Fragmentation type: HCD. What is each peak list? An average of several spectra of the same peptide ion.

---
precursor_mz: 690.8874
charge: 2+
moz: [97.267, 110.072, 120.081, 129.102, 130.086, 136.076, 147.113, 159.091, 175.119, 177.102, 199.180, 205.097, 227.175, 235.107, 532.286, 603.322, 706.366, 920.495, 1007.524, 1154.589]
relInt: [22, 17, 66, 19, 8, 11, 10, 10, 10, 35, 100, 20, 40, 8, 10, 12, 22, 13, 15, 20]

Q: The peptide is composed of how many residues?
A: 12 amino acid residues.

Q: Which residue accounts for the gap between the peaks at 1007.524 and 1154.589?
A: That is a gap of 147.065, so it matches phenylalanine (F) (residue mass 147.068).

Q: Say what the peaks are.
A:
imm. H 110.072
imm. F 120.081
y_1-H2O 129.102
y_1-NH3 130.086
y_1 147.113
internal GF-CO 177.102
a_2 199.180
internal GF 205.097
b_2 227.175
internal FS 235.107
y_4 532.286
y_5 603.322
y_8 920.495
y_9 1007.524
y_10 1154.589

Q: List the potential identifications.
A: LIFSGFIAHFTK
Certainty: 99%

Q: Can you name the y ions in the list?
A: y1, y4, y5, y8, y9 and y10.

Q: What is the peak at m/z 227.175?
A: At m/z 227.175 the ion is b_2, which denotes the first 2 residues (LI), charge 1+.